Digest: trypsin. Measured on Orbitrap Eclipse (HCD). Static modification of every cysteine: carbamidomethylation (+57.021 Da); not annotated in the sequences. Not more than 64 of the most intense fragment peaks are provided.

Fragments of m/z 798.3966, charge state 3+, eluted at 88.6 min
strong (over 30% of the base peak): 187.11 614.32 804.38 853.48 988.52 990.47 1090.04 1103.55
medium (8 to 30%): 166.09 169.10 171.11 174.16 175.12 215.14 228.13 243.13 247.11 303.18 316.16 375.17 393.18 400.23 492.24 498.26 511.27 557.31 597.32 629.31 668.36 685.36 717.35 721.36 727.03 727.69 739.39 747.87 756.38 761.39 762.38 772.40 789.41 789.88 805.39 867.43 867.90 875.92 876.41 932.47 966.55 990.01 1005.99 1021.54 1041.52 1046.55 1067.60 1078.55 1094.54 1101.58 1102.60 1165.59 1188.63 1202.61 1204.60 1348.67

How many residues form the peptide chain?
22 residues long.

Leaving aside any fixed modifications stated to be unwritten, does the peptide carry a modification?
No, none to report.

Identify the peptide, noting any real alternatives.
1. DVPAFLQQSQNSGPGQAAVWHR: 99%

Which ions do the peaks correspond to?
187.11 (a(2)); 1090.04 (y(20)^2); 727.03 (y(20)^3); 175.12 (y(1)); 498.26 (y(3)); 739.39 (y(6)); 511.27 (y(9)^2); 932.47 (y(17)^2); 316.16 (internal PAF); 1021.54 (y(9)); 1078.55 (y(10)); 685.36 (internal PAFLQQ); 597.32 (y(4)); 557.31 (internal PAFLQ); 747.87 (y(14)^2); 1165.59 (y(11)); 1005.99 (y(18)^2); 668.36 (y(5)); 875.92 (y(16)^2); 1041.52 (y(19)^2)
Probably co-isolated: YTQVLWSGLEDQR, 2+, precursor 797.89. Ions: 303.18 (y(2)); 393.18 (b(3)); 492.24 (b(4)); 717.35 (y(6)); 990.47 (y(8)); 1103.55 (y(9)); 1202.61 (y(10))